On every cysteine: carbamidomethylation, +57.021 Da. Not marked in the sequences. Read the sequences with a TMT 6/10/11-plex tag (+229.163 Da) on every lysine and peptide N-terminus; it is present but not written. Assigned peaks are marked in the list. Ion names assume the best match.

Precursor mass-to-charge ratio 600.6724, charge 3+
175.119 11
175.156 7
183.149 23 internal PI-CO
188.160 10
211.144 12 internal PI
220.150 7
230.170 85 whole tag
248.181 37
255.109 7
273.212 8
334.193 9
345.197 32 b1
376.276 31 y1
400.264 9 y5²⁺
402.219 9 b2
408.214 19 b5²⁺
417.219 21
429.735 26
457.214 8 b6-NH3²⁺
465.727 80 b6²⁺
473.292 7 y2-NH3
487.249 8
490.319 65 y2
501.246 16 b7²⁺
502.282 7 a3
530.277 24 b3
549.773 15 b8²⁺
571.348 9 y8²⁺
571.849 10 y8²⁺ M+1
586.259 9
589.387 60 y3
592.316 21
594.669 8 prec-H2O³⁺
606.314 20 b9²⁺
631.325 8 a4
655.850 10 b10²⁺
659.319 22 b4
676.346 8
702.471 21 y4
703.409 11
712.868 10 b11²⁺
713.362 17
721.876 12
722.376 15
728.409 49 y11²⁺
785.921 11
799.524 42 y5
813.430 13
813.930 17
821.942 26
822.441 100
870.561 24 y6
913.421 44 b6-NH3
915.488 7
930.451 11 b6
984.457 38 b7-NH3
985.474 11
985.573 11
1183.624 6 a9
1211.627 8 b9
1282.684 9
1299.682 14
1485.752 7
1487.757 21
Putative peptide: DGQERDAPIVNK (firm)
Modifications: only the fixed ones
Molecular formula: C71[13C]8H132N20[15N]2O25
Theoretical neutral mass: 1798.9943 Da
Matched intensity: 63%
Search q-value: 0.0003
Observed mass: 1798.995 Da
Order not fixed by the main ion series: none

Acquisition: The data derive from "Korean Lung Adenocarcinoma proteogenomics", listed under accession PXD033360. Species of origin: Homo sapiens. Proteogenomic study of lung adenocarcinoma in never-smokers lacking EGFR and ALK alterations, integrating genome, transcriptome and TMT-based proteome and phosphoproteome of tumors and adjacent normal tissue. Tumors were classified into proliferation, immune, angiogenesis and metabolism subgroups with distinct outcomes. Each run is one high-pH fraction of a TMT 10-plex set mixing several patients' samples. Sample details: material: lung tissue; clinical group: never-smoker lung adenocarcinoma without EGFR or ALK alteration; extract: tryptic peptides, high-pH reversed-phase fraction, global proteome; fraction: 23. Enzyme used for proteolysis: trypsin. Fragmentation: HCD; instrument: Q Exactive.